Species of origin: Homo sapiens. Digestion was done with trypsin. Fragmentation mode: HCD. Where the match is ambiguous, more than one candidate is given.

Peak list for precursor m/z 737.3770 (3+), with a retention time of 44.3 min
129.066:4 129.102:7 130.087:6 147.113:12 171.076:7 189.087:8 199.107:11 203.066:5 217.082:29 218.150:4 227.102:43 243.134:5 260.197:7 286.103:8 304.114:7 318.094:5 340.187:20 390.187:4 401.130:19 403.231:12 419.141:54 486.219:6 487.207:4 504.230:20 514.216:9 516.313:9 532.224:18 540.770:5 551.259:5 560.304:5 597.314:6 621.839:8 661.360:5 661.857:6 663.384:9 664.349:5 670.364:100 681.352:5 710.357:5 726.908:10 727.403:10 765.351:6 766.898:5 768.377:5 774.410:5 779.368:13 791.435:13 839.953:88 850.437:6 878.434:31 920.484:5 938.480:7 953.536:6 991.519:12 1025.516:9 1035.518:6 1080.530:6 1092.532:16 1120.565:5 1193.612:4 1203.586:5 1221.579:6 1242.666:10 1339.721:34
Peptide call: TDSDIPEIPPSSDRTPEILK
How sure: 0.99
Molecular formula: C95H156N24O36
Theoretical neutral mass: 2209.1114 Da
Share of listed intensity explained: 67%
Bond coverage: 9 of 19
Source protein: Phosphatidate cytidylyltransferase 1 (CDS1, Q92903)
Location: 54-73
Precursor neutral mass: 2209.109 Da
Order not shown by the fragments: T1-D2, P6-E7, P10-I18
Matched peaks:
147.11  y1 +K
260.20  y2 +L
1242.67  y11
621.84  y11^2
1339.72  y12 +P
670.36  y12^2
726.91  y13^2 +I
839.95  y15^2 +PE
217.08  b2 +TD
304.11  b3 +S
419.14  b4 +D
532.22  b5 +I
129.10  y1-18
130.09  y1-17
953.54  y8-18
661.36  y12-18^2
661.86  y12-17^2
286.10  b3-18
401.13  b4-18
514.22  b5-18
189.09  a2
504.23  a5
199.11  internal TP
203.07  internal DS
227.10  internal PE
243.13  internal EI
318.09  internal DSD
340.19  internal IPE